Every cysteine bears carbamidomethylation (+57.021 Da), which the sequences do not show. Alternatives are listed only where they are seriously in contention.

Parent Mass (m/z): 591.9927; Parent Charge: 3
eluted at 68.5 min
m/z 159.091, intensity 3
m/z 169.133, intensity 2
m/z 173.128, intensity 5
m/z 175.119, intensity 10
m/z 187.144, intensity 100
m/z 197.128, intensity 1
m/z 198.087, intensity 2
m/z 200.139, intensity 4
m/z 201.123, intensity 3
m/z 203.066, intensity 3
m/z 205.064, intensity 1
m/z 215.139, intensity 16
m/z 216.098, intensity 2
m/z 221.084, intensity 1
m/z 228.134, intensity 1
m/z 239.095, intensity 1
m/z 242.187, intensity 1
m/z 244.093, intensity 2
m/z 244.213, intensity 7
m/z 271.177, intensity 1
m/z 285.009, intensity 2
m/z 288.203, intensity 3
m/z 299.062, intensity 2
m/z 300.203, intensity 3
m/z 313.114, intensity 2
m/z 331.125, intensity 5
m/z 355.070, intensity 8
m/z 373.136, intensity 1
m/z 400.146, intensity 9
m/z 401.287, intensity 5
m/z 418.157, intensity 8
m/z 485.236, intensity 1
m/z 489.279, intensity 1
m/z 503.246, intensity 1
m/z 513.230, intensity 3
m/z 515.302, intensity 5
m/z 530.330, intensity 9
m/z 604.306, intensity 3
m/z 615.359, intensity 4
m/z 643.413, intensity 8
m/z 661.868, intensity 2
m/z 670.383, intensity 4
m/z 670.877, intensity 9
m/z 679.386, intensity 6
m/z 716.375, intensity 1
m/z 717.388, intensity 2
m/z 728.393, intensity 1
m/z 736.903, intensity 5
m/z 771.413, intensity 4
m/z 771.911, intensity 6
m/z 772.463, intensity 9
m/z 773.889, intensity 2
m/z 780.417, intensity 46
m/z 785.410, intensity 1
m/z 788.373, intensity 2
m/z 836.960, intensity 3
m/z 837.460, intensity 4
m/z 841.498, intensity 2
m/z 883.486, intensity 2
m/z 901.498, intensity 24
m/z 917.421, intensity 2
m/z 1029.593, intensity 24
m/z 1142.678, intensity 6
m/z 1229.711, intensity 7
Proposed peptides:
1. TLSDQSIKEEIEILR | very high, 99%
Modified residues: none
Elemental formula: C76H132N20O28
Precursor mass error: +2.4 ppm
Explained intensity: 84%
Bonds covered: 14 of 14
Protein's organism: Entamoeba histolytica
Precursor neutral mass: 1772.956 Da
Peak labels: 173.13: internal LS-CO, 175.12: y1, 187.14: a2, 197.13: b2-H2O, 198.09: internal QS-H2O, 201.12: internal LS, 203.07: internal SD, 215.14: b2, 216.10: internal QS, 242.19: internal IK, 244.09: internal DQ, 271.18: y2-NH3, 288.20: y2, 313.11: internal SDQ-H2O, 331.13: internal SDQ, 401.29: y3, 418.16: internal SDQS, 515.30: y8^2+, 530.33: y4, 615.36: y10^2+, 643.41: y5, 670.38: y11-H2O^2+, 670.88: y11-NH3^2+, 679.39: y11^2+, 728.39: y12-NH3^2+, 736.90: y12^2+, 771.41: y13-H2O^2+, 771.91: y13-NH3^2+, 772.46: y6, 780.42: y13^2+, 836.96: y14^2+, 837.46: y14^2+ isotope, 883.49: y7-H2O, 901.50: y7, 1029.59: y8, 1142.68: y9, 1229.71: y10

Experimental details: The sample under study is from Entamoeba histolytica HM-1:IMSS. The sample: strain: HM-1:IMSS; material: trophozoites; genotype: HA-EhRacM overexpression; treatment: DSP crosslinking; medium: BIS medium; extract: anti-HA co-immunoprecipitation eluate. The peptides result from digestion with trypsin. The instrument used was Orbitrap Fusion Lumos.